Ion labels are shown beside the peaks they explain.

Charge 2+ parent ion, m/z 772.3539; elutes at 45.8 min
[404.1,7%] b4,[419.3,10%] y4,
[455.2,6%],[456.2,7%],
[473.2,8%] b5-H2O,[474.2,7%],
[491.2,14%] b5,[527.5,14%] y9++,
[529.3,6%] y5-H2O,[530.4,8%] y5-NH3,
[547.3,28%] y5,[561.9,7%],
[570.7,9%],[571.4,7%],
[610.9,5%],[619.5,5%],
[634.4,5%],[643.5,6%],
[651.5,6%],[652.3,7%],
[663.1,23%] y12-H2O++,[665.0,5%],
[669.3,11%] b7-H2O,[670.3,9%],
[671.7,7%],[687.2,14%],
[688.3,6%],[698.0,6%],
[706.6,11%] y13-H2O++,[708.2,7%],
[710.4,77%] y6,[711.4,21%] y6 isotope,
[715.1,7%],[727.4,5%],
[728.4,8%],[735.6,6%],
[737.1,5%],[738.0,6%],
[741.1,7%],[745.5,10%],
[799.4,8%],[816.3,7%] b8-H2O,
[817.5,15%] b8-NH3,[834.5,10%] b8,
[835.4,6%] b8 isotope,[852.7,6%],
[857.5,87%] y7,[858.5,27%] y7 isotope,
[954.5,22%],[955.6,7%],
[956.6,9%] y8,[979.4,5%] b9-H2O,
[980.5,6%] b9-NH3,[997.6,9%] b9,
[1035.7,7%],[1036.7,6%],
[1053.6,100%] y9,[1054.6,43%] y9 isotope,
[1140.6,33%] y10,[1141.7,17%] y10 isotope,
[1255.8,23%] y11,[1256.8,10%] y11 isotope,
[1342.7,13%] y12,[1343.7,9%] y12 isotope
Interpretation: NSSDSPVFYQNGTK (near certain, 99%)
Modifications: none | Chemical formula: C66H98N18O25 | Monoisotopic mass: 1542.6951 Da | Precursor mass error: -1.2 ppm | Explained intensity: 73% | Bonds covered: 9 of 13 | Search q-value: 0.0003 | From protein: High affinity transport system protein (mhp371, Q600T3) | Position in protein: 164-177 | Species: Mesomycoplasma hyopneumoniae | Observed mass: 1542.693 Da

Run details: The study's record names Mesomycoplasma hyopneumoniae 232 and Mycoplasma feriruminatoris. Recorded for this sample: strain: 232; material: cells; medium: Hayflick medium without glucose with 0.5% sodium pyruvate; time: 48 h growth. The digesting enzyme was trypsin. Fragmentation: CID; instrument: LTQ Orbitrap Velos. Low-resolution MS/MS; allow 0.5 m/z on fragment masses.